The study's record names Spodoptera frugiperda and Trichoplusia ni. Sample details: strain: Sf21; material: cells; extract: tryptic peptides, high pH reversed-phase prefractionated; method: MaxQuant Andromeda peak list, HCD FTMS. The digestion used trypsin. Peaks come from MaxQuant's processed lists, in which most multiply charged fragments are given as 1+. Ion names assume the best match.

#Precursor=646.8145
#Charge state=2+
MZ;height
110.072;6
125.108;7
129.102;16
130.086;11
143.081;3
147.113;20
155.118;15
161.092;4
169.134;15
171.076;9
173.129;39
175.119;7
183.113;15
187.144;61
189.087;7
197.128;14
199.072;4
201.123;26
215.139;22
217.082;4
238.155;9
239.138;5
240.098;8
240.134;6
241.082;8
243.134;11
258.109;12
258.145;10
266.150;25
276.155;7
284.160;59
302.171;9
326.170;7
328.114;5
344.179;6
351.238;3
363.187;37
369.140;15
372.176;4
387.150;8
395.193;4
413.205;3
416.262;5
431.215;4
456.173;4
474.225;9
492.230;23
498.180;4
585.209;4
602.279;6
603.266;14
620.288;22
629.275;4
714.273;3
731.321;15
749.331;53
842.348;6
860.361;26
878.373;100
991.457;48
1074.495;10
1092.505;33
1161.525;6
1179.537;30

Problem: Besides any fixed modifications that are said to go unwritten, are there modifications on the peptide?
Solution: Nope.

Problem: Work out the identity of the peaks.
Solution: y1 147.113, y2 276.155, y3 363.187, y4 492.230, y5 620.288, y6 749.331, y7 878.373, y8 991.457, y9 1092.505, y10 1179.537, b2 201.123, b3 302.171, y1-H2O 129.102, y1-NH3 130.086, y2-H2O 258.145, y5-H2O 602.279, y5-NH3 603.266, y6-H2O 731.321, y7-H2O 860.361, y9-H2O 1074.495, y10-H2O 1161.525, b2-H2O 183.113, b3-H2O 284.160, a2 173.129, int ST-CO 161.092, int ST-H2O 171.076, int TL-CO 187.144, int ST 189.087, int TL-H2O 197.128, int ES-H2O 199.072, int TL 215.139, int ES 217.082, int EQ-H2O 240.098, int LE 243.134, int EQ 258.109, int TLE-H2O 326.170, int TLE 344.179, int EEQ-H2O 369.140, int LEE 372.176, int EEQ 387.150, int STLE 431.215

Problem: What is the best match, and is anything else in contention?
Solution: LSTLEEQESEK (99%)

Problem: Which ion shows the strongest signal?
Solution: The peak at m/z 878.373 belongs to y7, i.e. the last 7 residues (EEQESEK), charge 1+.